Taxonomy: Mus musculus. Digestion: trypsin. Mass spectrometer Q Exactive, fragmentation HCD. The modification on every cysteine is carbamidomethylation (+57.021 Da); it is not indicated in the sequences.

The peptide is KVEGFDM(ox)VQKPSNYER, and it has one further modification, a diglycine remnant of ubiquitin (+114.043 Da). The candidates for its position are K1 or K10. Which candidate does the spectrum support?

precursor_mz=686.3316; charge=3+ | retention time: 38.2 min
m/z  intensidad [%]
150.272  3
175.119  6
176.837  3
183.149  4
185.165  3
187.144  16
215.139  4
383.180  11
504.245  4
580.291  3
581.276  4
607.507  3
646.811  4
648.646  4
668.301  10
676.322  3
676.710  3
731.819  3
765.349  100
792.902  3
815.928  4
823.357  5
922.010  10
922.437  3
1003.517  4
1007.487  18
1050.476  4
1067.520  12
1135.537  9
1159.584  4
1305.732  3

Agreement with b7 at 823.357, y7 at 1007.487 and y8 at 1135.537 is found for K10 but not for K1. The site turns out to be K10: KVEGFDM(ox)VQK(gg)PSNYER.

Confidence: 0.99
Interpreted peaks: 175.119 y1 +R, 581.276 y4 +NYE, 668.301 y5 +S, 765.349 y6 +P, 383.180 y6^2, 1007.487 y7 +K(gg), 504.245 y7^2, 1135.537 y8 +Q, 676.322 b6, 823.357 b7 +M(ox), 922.437 b8 +V, 1050.476 b9 +Q, 646.811 b10^2 +K(gg)